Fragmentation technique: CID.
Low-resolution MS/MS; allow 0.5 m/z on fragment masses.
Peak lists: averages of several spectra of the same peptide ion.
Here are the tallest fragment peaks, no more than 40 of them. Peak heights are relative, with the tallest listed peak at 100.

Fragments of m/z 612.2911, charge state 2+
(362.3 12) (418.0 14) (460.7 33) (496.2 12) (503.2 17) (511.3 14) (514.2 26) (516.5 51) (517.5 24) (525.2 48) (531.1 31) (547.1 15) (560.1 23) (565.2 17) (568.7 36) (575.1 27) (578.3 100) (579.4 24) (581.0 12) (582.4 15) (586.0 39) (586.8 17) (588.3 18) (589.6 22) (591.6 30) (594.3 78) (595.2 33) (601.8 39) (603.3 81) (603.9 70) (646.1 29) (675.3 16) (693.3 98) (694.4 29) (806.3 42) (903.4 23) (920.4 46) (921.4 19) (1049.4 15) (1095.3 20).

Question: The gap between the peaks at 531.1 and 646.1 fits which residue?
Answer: The observed gap, 115.0, agrees with the residue mass of aspartate (D), 115.0.

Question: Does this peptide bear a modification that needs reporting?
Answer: Nope.

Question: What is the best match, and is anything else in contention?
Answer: SSENIDSESKK
Match probability: 0.99

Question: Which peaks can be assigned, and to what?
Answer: 362.3 [y3], 578.3 [y5], 693.3 [y6], 806.3 [y7], 920.4 [y8], 460.7 [y8++], 1049.4 [y9], 525.2 [y9++], 568.7 [y10++], 418.0 [b4], 531.1 [b5], 646.1 [b6], 675.3 [y6-H2O], 903.4 [y8-NH3], 514.2 [b5-NH3], 503.2 [a5], 603.3 [precursor-H2O++], 579.4 [y5 M+1], 694.4 [y6 M+1], 921.4 [y8 M+1]